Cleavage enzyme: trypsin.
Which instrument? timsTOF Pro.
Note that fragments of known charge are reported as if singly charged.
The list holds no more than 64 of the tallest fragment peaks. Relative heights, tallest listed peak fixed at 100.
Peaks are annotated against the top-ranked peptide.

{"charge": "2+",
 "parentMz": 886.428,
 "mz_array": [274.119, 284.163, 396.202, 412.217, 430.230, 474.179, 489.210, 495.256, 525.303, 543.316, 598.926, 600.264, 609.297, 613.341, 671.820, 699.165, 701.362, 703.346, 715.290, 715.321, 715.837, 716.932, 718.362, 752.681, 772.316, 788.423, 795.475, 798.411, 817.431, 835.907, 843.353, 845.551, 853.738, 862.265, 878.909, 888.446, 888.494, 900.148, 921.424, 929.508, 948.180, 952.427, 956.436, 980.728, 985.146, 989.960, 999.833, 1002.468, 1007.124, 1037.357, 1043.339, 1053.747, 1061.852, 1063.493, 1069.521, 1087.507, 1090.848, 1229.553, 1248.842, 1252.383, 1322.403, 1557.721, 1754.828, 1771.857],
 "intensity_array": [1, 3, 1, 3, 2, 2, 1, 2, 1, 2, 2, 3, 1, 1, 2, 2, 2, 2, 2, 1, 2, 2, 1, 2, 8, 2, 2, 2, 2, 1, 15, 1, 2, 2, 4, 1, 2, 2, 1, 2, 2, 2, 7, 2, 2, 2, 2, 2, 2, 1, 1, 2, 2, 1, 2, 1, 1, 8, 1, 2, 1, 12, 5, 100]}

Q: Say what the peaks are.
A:
| m/z | ion |
|---|---|
| 600.264 | y4 |
| 715.290 | y5 +D |
| 772.316 | y6 +G |
| 843.353 | y7 +A |
| 956.436 | y8 +L |
| 1069.521 | y9 +I |
| 1229.553 | y10 +C[+57.0215] |
| 671.820 | y11^2 +I |
| 1557.721 | y13 +QS |
| 835.907 | y14^2 +L |
| 430.230 | b4 |
| 543.316 | b5 +I |
| 703.346 | b6 +C[+57.0215] |
| 929.508 | b8 +IL |
| 412.217 | b4-H2O |
| 525.303 | b5-H2O |
| 798.411 | b7-H2O |
| 1771.857 | prec |
| 489.210 | int. QSIC[+57.0215] |

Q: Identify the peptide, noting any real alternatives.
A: TLQSIC[+57.0215]ILAGDHC[+57.0215]QR
Est. probability: 99%
Runners-up: nothing close

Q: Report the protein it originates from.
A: B-TFIID TATA-box binding protein associated factor 1 (Btaf1, E9QAE3), residues 1297 to 1311.

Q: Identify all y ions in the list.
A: y4, y5, y6, y7, y8, y9, y10, y11, y13 and y14.

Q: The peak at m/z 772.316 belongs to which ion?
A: m/z 772.316 corresponds to y6, i.e. the last 6 residues (GDHCQR), charge 1+.